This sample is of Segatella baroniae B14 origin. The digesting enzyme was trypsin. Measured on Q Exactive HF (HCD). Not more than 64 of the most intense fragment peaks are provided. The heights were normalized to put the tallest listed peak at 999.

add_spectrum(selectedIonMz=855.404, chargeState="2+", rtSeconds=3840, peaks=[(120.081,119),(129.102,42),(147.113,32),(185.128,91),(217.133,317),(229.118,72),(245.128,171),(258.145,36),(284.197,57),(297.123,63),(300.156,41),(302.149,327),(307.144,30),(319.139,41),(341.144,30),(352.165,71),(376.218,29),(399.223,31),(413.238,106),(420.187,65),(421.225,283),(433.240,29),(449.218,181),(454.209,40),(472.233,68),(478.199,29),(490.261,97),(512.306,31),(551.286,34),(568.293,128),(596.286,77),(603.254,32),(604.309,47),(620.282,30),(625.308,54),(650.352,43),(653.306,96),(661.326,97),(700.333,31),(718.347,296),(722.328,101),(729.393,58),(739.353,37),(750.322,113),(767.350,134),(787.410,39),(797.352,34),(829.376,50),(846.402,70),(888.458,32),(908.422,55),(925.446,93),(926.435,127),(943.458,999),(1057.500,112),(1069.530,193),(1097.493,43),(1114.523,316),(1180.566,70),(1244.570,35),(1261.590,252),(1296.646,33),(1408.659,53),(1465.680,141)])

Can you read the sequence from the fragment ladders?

The precursor sits at m/z 855.404 with charge 2+, so the neutral mass is 1708.793 Da.

y series, C-terminal residue first, counted from water plus a proton (19.018):
y1 147.113: +128.095 = K
y3 376.218: +229.105 = tentatively Q + T, order unknown
y4 433.240: +57.022 = G
y5 490.261: +57.021 = G
y6 604.309: +114.048 = N
y7 661.326: +57.017 = G
y8 718.347: +57.021 = G
y9 846.402: +128.055 = Q
y10 943.458: +97.056 = P
y11 1057.500: +114.042 = N
y12 1114.523: +57.023 = G
y13 1261.590: +147.067 = F
y14 1408.659: +147.069 = F
y15 1465.680: +57.021 = G
Step from the final y ion to the whole peptide (MH+): 244.12 = tentatively F + P, or L/I + M, order unknown

Starting from a proton (1.007), the b series reads from the N-terminus:
b2 245.128: +244.121 = tentatively F + P, or L/I + M, order unknown
b3 302.149: +57.021 = G
b4 449.218: +147.069 = F
b5 596.286: +147.068 = F
b6 653.306: +57.020 = G
b7 767.350: +114.044 = N

These steps get as far as (244.121 Da)GFFGNPQGGNGG(229.105 Da)K, leaving the gaps open.

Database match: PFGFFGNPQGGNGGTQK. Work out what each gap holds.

244.121 = PF (calculated 244.121)
229.105 = TQ (calculated 229.106)
Total: 1708.796 Da calculated, 1708.793 Da from the precursor.

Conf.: firm
Peak annotations:
147.113: y1+
376.218: y3+
433.240: y4+
490.261: y5+
604.309: y6+
661.326: y7+
718.347: y8+
846.402: y9+
943.458: y10+
472.233: y10++
1057.500: y11+
1114.523: y12+
1261.590: y13+
1408.659: y14+
1465.680: y15+
245.128: b2+
302.149: b3+
449.218: b4+
596.286: b5+
653.306: b6+
767.350: b7+
129.102: y1-H2O+
258.145: y2-NH3+
700.333: y8-H2O+
829.376: y9-NH3+
925.446: y10-H2O+
926.435: y10-NH3+
1097.493: y12-NH3+
1244.570: y13-NH3+
750.322: b7-NH3+
217.133: a2+
421.225: a4+
568.293: a5+
625.308: a6+
739.353: a7+
319.139: internal FGN
352.165: internal FGF
120.081: immonium F